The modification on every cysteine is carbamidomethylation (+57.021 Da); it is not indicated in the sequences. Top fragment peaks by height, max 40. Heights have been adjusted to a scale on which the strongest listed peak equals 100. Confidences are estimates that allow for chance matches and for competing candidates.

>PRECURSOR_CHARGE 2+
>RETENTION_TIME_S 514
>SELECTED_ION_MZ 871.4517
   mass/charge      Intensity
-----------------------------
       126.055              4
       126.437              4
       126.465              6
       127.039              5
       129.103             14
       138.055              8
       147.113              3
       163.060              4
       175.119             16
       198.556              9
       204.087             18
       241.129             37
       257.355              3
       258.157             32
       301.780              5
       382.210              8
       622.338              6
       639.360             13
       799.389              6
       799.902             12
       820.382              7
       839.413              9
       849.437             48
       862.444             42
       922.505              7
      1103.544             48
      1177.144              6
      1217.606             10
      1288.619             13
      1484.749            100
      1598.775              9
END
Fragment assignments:
175.119 → y(1)
241.129 → b(2)-NH3
258.157 → b(2)
382.210 → int. PVAN
622.338 → b(6)-NH3
639.360 → b(6)
820.382 → y(8)
862.444 → precursor-H2O(2+)
922.505 → b(9)
1103.544 → y(11)
1217.606 → y(12)
1288.619 → y(13)
1484.749 → y(15)
Candidate: TRPVANPSVTSGSANQR 90%
Molecular formula: C70H120N26O26 | Calculated monoisotopic mass: 1740.8867 Da | Precursor mass error: +1.2 ppm | Explained intensity: 66% | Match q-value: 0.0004 | Protein's organism: Sordaria macrospora | Order taken from the database: T1-R2, P3-V4, P7-V9, T10-Q16

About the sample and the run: The specimen is from Sordaria macrospora. Sample conditions: strain: R19027 (wild type); genotype: wild type; genome: PRJNA391581; material: mycelium; time: 7 days; medium: BMM liquid medium; method: trypsin digestion, pH 8. Protein cleavage by trypsin.